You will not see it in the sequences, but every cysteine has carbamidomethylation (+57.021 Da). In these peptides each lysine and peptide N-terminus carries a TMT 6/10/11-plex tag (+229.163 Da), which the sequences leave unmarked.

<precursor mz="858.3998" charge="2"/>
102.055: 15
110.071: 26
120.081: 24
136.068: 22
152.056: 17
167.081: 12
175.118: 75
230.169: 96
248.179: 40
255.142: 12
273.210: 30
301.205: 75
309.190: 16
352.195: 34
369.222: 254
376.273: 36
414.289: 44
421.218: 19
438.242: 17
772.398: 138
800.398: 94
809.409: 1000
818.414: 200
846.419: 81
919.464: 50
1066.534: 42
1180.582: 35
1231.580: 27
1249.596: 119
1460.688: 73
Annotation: 175.118: y(1) | 369.222: y(3) | 301.205: b(1) | 414.289: b(2) | 772.398: b(5) | 919.464: b(6) | 1066.534: b(7) | 1180.582: b(8) | 255.142: y(2)-NH3 | 352.195: y(3)-NH3 | 438.242: y(4)-H3PO4 | 846.419: y(7)-H3PO4 | 1249.596: b(9)-H3PO4 | 273.210: a(1) | 809.409: precursor-H3PO4^2 | 102.055: immonium E | 120.081: immonium F | 230.169: intact tag
Plausible peptides:
1) ALENDFFNS(+79.97)PPR | confident, 99%
PTMs: phosphorylation on S9; Calculated mass: 1714.7919 Da; Error: -4.0 ppm; Share of listed intensity explained: 79%; Bonds covered: 8 of 11; Measured neutral mass: 1714.785 Da

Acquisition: In terms of species, the sample is from Homo sapiens. Digestion protease: trypsin. Instrument used: Q Exactive.